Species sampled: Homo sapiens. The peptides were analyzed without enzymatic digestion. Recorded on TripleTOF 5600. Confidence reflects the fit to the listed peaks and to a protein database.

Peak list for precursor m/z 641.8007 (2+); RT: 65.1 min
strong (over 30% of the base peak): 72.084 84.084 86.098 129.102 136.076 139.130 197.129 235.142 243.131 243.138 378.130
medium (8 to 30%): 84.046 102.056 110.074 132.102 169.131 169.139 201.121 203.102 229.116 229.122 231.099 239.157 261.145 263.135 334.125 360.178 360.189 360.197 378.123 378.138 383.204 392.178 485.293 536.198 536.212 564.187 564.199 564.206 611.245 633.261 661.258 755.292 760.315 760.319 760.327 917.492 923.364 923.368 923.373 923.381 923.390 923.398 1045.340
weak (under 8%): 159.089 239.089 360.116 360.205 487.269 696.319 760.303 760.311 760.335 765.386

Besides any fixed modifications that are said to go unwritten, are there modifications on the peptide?
Yes. What should be reported: oxidation on M3.

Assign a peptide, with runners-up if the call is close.
TEM[+15.9949]WPVYVEL [0.99]

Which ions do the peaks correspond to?
- 132.102: y1
- 261.145: y2
- 231.099: b2
- 378.130: b3
- 564.206: b4
- 661.258: b5
- 760.335: b6
- 923.398: b7
- 243.131: y2-H2O
- 360.116: b3-H2O
- 203.102: a2
- 86.098: imm L/I
- 102.056: imm E
- 136.076: imm Y
- 159.089: imm W

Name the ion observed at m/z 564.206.
m/z 564.206 corresponds to b4, i.e. the first 4 residues (TEMW), charge 1+.

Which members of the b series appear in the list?
b2, b3, b4, b5, b6 and b7.